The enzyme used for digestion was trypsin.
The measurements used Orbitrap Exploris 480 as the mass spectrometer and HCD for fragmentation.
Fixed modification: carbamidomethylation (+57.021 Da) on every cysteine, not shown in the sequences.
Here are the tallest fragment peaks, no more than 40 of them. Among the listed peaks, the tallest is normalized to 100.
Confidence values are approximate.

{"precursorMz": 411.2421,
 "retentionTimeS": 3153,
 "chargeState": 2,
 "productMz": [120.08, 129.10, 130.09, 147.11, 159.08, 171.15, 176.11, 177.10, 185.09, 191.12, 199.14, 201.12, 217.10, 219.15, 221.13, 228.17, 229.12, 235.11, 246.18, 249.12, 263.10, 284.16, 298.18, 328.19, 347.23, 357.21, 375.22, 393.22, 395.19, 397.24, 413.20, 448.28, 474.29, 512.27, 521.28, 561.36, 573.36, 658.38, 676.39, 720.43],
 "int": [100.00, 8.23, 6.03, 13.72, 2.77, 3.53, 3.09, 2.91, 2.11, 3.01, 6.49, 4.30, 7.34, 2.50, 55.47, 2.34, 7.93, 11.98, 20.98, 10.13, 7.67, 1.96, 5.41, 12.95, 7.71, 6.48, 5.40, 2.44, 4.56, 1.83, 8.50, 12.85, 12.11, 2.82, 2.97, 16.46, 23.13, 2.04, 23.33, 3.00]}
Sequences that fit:
  TFVVEVK, probability 99%
Modifications: none
Formula: C39H64N8O11
Mass error: +0.2 ppm
Explained intensity: 69%
Cleavages seen: 6 of 6
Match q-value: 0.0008
Ions assigned: 147.11 = y1+ | 246.18 = y2+ | 375.22 = y3+ | 474.29 = y4+ | 573.36 = y5+ | 720.43 = y6+ | 249.12 = b2+ | 129.10 = y1-H2O+ | 130.09 = y1-NH3+ | 228.17 = y2-H2O+ | 357.21 = y3-H2O+ | 221.13 = a2+ | 171.15 = internal VV-CO | 199.14 = internal VV | 201.12 = internal VE-CO | 229.12 = internal VE | 328.19 = internal VVE | 120.08 = Imm-F